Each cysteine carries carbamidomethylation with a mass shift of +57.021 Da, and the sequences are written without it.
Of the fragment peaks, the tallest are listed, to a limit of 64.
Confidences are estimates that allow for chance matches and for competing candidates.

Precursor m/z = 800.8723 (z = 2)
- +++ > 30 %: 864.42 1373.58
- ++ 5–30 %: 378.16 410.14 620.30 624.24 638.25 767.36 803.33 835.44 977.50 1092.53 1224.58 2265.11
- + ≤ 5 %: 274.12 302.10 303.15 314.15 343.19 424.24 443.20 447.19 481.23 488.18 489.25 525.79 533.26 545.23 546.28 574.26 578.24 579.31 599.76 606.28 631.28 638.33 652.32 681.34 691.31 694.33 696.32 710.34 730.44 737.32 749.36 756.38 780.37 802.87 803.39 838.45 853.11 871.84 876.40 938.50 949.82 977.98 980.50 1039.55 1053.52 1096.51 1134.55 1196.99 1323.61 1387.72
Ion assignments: 378.16 is b(3), 410.14 is internal-DYM, 489.25 is y(9)^2+, 533.26 is y(5), 620.30 is y(6), 624.24 is b(5), 737.32 is b(6), 749.36 is y(7)-H2O, 767.36 is y(7), 864.42 is y(8), 977.50 is y(9), 1092.53 is y(10)
Likeliest peptide: VDYMDLPFSSSPSR
Reliability: 0.99
Close rivals: none
PTMs: none
Formula: C70H105N17O24S
Calculated monoisotopic mass: 1599.7239 Da
Share of listed intensity explained: 46%
Bond coverage: 7 of 13
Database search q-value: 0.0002
Organism: Homo sapiens
Measured neutral mass: 1599.730 Da
Order not fixed by the main ion series: V1-Y3, S10-R14

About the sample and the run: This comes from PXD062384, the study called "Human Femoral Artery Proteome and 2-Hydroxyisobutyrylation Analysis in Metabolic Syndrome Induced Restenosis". The biological material was derived from Homo sapiens. The digesting enzyme was trypsin. Acquired on timsTOF Pro. The peak lists were processed by MaxQuant, which moves fragments of known charge to their 1+ m/z.